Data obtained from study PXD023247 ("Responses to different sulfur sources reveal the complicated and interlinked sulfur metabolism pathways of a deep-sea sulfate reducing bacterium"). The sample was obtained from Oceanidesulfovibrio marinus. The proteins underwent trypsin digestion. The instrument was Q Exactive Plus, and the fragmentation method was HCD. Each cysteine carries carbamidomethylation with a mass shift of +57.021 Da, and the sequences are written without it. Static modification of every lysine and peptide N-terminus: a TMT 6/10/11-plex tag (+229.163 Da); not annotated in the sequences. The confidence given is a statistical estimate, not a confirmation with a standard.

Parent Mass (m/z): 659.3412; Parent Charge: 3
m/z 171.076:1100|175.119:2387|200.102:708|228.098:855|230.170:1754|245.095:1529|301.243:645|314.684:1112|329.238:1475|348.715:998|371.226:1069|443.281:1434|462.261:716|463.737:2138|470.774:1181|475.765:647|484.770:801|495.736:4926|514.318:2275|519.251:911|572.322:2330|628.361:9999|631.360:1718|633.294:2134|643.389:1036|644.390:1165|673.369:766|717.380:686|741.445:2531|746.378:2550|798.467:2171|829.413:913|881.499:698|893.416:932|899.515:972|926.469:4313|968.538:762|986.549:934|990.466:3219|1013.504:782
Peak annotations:
175.119	y(1)
230.170	intact tag
245.095	int PM[Oxidation]
301.243	a(1)
329.238	b(1)
443.281	b(2)
463.737	y(8)-CH4SO^2
495.736	y(8)^2
514.318	b(3)
519.251	y(4)
628.361	b(4)
633.294	y(5)
741.445	b(5)
746.378	y(6)
798.467	b(6)
829.413	y(7)-CH4SO
881.499	b(7)-H2O
893.416	y(7)
899.515	b(7)
926.469	y(8)-CH4SO
968.538	b(8)-H2O
986.549	b(8)
990.466	y(8)
1013.504	y(9)-CH4SO
Ranking: {"VNANIGTSPM[Oxidation]LNNTER": "99%"}
Chemical formula: C78[13C]4H139N24[15N]O29S | Cleavages seen: 13 of 15 | Observed mass: 1975.002 Da | Order not shown by the fragments: N13-E15